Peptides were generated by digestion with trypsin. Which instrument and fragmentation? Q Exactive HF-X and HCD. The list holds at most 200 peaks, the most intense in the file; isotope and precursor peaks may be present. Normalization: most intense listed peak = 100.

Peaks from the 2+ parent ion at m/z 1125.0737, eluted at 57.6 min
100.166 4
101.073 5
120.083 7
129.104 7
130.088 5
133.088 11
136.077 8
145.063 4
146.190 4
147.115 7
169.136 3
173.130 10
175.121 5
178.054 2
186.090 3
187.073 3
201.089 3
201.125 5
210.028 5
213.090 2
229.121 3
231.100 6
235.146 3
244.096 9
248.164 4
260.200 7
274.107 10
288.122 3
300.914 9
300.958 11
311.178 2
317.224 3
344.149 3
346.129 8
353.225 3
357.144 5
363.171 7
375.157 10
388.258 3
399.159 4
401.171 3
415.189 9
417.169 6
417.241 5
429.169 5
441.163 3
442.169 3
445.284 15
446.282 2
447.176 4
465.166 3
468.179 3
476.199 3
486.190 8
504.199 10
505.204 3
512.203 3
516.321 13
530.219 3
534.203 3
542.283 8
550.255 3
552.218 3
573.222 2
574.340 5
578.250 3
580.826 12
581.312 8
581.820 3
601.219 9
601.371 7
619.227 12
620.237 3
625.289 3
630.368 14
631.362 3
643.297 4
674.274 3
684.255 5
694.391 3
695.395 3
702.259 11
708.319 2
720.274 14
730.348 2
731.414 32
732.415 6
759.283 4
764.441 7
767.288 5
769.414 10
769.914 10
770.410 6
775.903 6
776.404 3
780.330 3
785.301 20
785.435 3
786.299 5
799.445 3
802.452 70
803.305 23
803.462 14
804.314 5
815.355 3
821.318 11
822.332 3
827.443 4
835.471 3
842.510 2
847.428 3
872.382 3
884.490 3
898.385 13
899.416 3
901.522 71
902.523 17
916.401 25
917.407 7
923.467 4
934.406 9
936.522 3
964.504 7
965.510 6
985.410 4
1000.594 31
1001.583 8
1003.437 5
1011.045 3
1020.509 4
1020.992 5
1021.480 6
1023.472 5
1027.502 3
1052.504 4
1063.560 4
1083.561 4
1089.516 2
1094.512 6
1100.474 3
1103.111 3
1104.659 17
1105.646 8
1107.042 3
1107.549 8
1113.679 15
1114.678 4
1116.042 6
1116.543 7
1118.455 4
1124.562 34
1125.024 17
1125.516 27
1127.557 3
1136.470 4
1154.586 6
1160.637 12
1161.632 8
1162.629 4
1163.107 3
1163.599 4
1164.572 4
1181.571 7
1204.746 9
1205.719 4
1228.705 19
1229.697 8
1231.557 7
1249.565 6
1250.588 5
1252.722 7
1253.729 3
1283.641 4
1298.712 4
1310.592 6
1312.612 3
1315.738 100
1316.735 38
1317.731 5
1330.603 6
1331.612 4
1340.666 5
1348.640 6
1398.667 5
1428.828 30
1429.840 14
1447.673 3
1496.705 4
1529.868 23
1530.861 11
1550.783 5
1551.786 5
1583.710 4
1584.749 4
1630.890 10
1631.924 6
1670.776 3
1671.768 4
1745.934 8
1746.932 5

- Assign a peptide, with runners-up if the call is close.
  SGETEDTTISDLVVATNAGQIK
Confidence: 0.99
Lower-ranked matches: none close

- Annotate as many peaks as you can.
  * 147.115 = y1
* 260.200 = y2
* 388.258 = y3
* 445.284 = y4
* 516.321 = y5
* 630.368 = y6
* 731.414 = y7
* 802.452 = y8
* 901.522 = y9
* 1000.594 = y10
* 1113.679 = y11
* 1228.705 = y12
* 1315.738 = y13
* 1428.828 = y14
* 1529.868 = y15
* 1745.934 = y17
* 145.063 = b2
* 274.107 = b3
* 375.157 = b4
* 504.199 = b5
* 619.227 = b6
* 720.274 = b7
* 821.318 = b8
* 934.406 = b9
* 1136.470 = b11
* 1249.565 = b12
* 1348.640 = b13
* 129.104 = y1-H2O
* 130.088 = y1-NH3
* 785.435 = y8-NH3
* 884.490 = y9-NH3
* 1298.712 = y13-NH3
* 357.144 = b4-H2O
* 486.190 = b5-H2O
* 601.219 = b6-H2O
* 702.259 = b7-H2O
* 803.305 = b8-H2O
* 916.401 = b9-H2O
* 1003.437 = b10-H2O
* 1118.455 = b11-H2O
* 1231.557 = b12-H2O
* 1330.603 = b13-H2O
* 173.130 = internal-IS-CO
* 186.090 = internal-NA
* 187.073 = internal-GE
* 201.125 = internal-IS
* 213.090 = internal-ET-H2O
* 229.121 = internal-DL
* 231.100 = internal-ET
* 288.122 = internal-GET
* 346.129 = internal-TED
* 417.169 = internal-GETE
* 447.176 = internal-TEDT
* 101.073 = Imm-Q
* 505.204 = b5 13C
* 732.415 = y7 13C
* 803.462 = y8 13C
* 804.314 = b8-H2O 13C
* 902.523 = y9 13C
* 917.407 = b9-H2O 13C
* 1114.678 = y11 13C
* 1316.735 = y13 13C
* 1317.731 = y13 13C2
* 1331.612 = b13-H2O 13C
* 1429.840 = y14 13C
* 1530.861 = y15 13C
* 1746.932 = y17 13C